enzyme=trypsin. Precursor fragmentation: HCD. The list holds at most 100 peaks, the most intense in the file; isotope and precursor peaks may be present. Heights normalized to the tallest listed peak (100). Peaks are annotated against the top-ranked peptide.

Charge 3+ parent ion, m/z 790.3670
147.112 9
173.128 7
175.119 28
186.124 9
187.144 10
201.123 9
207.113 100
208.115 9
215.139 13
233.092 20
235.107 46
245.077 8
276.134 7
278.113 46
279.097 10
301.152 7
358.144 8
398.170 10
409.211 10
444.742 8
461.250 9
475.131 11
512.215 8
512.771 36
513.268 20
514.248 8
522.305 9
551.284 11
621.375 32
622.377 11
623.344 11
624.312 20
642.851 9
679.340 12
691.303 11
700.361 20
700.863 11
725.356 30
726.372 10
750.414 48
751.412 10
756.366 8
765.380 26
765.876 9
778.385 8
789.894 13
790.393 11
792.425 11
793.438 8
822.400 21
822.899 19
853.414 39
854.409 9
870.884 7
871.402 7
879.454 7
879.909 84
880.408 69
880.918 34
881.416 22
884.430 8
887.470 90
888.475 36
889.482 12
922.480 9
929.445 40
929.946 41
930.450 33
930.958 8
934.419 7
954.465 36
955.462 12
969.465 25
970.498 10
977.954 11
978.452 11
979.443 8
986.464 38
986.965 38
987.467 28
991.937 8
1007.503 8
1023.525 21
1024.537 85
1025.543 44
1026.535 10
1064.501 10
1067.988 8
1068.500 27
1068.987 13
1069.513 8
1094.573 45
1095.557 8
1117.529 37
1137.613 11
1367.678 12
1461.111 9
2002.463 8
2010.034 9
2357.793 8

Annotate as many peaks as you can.
- 175.119: y_1+
- 522.305: y_4+
- 621.375: y_5+
- 750.414: y_6+
- 887.470: y_7+
- 1024.537: y_8+
- 512.771: y_8++
- 1137.613: y_9+
- 642.851: y_10++
- 700.361: y_11++
- 822.400: y_13++
- 879.909: y_14++
- 929.445: y_15++
- 986.464: y_16++
- 1067.988: y_17++
- 235.107: b_2+
- 398.170: b_3+
- 512.215: b_4+
- 1007.503: y_8-NH3+
- 756.366: y_12-NH3++
- 871.402: y_14-NH3++
- 977.954: y_16-NH3++
- 207.113: a_2+
- 173.128: internal SL-CO
- 201.123: internal SL
- 245.077: internal DE
- 278.113: internal YN
- 475.131: internal DDED
- 208.115: a_2+ 13C
- 513.268: y_8++ 13C
- 622.377: y_5+ 13C
- 700.863: y_11++ 13C
- 751.412: y_6+ 13C
- 822.899: y_13++ 13C
- 880.408: y_14++ 13C
- 880.918: y_14++ 13C2
- 881.416: y_14++ 13C3
- 888.475: y_7+ 13C
- 889.482: y_7+ 13C2
- 929.946: y_15++ 13C
- 930.450: y_15++ 13C2
- 930.958: y_15++ 13C3
- 978.452: y_16-NH3++ 13C
- 986.965: y_16++ 13C
- 987.467: y_16++ 13C2
- 1025.543: y_8+ 13C

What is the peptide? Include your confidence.
- AYYNVDDEDFIHHEVSLFR - 0.99

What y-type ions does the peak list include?
y1, y4, y5, y6, y7, y8, y9, y10, y11, y13, y14, y15, y16 and y17.

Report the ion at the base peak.
The peak at m/z 207.113 belongs to a_2+, i.e. the first 2 residues (AY), charge 1+, minus CO.

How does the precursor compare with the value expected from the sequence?
Error +1.3 ppm vs. calculated m/z 790.3660.

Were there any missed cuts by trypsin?
Zero missed sites.